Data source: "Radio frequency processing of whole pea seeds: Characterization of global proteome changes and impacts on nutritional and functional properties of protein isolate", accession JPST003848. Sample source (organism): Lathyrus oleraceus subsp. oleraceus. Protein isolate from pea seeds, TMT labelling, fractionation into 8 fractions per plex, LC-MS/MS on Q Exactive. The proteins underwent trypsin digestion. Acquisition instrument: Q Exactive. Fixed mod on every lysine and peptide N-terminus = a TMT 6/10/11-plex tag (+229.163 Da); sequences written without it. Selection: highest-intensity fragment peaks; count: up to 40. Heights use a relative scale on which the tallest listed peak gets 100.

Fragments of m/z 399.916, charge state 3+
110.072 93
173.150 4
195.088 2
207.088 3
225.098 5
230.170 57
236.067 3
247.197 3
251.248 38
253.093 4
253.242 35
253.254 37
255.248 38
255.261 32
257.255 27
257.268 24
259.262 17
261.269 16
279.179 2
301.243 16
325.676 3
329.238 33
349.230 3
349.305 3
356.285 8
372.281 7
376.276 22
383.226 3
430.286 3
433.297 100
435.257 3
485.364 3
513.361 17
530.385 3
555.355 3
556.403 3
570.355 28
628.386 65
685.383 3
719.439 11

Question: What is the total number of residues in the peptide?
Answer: Residues: 7.

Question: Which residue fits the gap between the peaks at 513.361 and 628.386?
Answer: That is a gap of 115.025, so it matches aspartate (D) (residue mass 115.027).

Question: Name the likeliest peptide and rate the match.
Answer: VALDHGK
Confidence: near certain, 99%

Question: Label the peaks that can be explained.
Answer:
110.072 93 imm. H
173.150 4 none
195.088 2 int HG
207.088 3 none
225.098 5 int DH-CO
230.170 57 tag ion
236.067 3 none
247.197 3 none
251.248 38 none
253.093 4 int DH
253.242 35 none
253.254 37 none
255.248 38 none
255.261 32 none
257.255 27 none
257.268 24 none
259.262 17 none
261.269 16 none
279.179 2 none
301.243 16 a1
325.676 3 none
329.238 33 b1
349.230 3 none
349.305 3 none
356.285 8 none
372.281 7 a2
376.276 22 y1
383.226 3 b5 2+
430.286 3 none
433.297 100 y2
435.257 3 y6 2+
485.364 3 a3
513.361 17 b3
530.385 3 none
555.355 3 none
556.403 3 none
570.355 28 y3
628.386 65 b4
685.383 3 y4
719.439 11 none

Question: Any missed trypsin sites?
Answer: No site was missed.

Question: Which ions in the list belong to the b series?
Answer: b1, b3, b4 and b5.